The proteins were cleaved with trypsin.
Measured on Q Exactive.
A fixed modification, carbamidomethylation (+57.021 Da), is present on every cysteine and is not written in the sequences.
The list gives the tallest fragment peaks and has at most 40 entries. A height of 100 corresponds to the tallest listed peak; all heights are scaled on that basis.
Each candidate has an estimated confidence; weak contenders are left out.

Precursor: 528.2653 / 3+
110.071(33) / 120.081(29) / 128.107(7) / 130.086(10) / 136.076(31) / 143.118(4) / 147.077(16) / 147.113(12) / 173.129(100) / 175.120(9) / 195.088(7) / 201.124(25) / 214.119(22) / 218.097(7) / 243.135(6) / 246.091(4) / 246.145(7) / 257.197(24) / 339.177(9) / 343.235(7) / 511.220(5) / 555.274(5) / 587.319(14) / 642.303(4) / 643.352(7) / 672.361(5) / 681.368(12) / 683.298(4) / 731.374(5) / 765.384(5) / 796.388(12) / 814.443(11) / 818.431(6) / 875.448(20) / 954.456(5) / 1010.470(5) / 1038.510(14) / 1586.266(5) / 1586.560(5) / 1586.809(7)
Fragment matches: 110.071 (imm(H)); 136.076 (imm(Y)); 147.077 (y1); 173.129 (a2); 195.088 (int GH); 201.124 (b2); 214.119 (int VN); 218.097 (int NM-CO); 246.091 (int NM); 246.145 (y2); 642.303 (y11 2+); 681.368 (y6); 818.431 (y7); 875.448 (y8); 1038.510 (y9)
Shortlist:
#1 SIVNMYGHLQGHVQ (prob. 0.99)
Chemical formula: C69H107N21O20S
Bond coverage: 8 of 13
Cleavage: one end was not made by the enzyme
Residues whose order the peaks leave open: S1-I2, N4-M5, L9-H12